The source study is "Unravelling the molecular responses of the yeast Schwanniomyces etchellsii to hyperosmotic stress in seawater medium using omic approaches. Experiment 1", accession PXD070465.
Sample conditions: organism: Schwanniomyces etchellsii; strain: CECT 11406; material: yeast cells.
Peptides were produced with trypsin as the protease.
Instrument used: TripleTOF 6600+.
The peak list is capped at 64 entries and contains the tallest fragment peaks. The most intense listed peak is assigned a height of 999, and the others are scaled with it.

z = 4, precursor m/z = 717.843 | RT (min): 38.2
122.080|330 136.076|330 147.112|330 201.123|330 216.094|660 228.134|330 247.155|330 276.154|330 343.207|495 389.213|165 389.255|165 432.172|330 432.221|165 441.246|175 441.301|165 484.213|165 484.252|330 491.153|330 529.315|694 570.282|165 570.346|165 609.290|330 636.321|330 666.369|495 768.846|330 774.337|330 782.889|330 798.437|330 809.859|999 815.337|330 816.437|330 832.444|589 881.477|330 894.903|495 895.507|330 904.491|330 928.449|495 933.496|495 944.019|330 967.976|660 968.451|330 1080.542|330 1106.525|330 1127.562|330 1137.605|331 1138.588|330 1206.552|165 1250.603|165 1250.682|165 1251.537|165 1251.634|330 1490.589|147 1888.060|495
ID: KSSFWPVTFGLAC[Carbamidomethyl]C[Carbamidomethyl]AVEMMHVSAPR
Posterior probability: 90%
Modified residues: carbamidomethylation on C13 and carbamidomethylation on C14
Molecular formula: C127H194N34O34S4
Monoisotopic mass: 2867.3380 Da
Matched intensity: 36%
Cleavages seen: 10 of 24
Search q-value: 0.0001
Assigned peaks: 343.207 y3+, 432.221 b4-H2O+, 529.315 y5+, 570.282 y10-NH3++, 636.321 b5+, 666.369 y6+, 774.337 y13++, 809.859 y14++, 832.444 b7+, 894.903 y16++, 928.449 y8+, 933.496 b8+, 968.451 y17++, 1080.542 b9+, 1250.682 b11+